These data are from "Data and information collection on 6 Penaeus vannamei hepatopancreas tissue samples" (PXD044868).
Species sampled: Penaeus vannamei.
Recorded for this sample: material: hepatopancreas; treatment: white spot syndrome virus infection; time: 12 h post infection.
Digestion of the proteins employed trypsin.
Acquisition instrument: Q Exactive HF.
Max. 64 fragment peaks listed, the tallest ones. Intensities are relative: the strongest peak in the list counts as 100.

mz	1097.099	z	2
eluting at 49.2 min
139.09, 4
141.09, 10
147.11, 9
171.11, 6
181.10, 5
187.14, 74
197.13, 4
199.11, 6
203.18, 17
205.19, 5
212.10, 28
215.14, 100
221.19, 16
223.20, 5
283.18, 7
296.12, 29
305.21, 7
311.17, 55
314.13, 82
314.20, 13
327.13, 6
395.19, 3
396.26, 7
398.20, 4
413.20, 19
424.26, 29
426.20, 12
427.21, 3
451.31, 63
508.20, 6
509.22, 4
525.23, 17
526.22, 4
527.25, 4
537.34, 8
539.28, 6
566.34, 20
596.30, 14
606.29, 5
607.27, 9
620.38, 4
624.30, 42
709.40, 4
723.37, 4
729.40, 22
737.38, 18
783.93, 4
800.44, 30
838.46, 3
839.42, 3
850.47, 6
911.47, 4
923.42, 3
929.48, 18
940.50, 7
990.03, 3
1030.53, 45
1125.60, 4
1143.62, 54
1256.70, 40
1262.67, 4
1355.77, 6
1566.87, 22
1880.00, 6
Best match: TIVPTDPNVILTEAYDK(itraq8) [high, 99%]
Chemical formula: C92[13C]7H161N22[15N]O32
Calculated monoisotopic mass: 2192.1883 Da
Intensity explained: 81%
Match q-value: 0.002
Neutral mass: 2192.183 Da
Peak identities: {"int(PT-CO)": 171.11, "int(PT-H2O)": 181.10, "a2": 187.14, "b2-H2O": 197.13, "int(PT)": 199.11, "int(PN)": 212.10, "b2": 215.14, "int(PTD-H2O)": 296.12, "int(PNV)": 311.17, "int(PTD)": 314.13, "int(DPN)": 327.13, "int(VPTD)": 413.20, "int(PNVI)": 424.26, "int(DPNV)": 426.20, "y1": 451.31, "int(PTDPN)": 525.23, "int(PNVIL)": 537.34, "y2": 566.34, "int(PTDPNV)": 624.30, "y3": 729.40, "y11(2+)": 783.93, "y4": 800.44, "y5-H2O": 911.47, "y5": 929.48, "y14(2+)": 940.50, "y15(2+)": 990.03, "y6": 1030.53, "y7-H2O": 1125.60, "y7": 1143.62, "y8": 1256.70, "y9": 1355.77, "y11": 1566.87, "y14": 1880.00}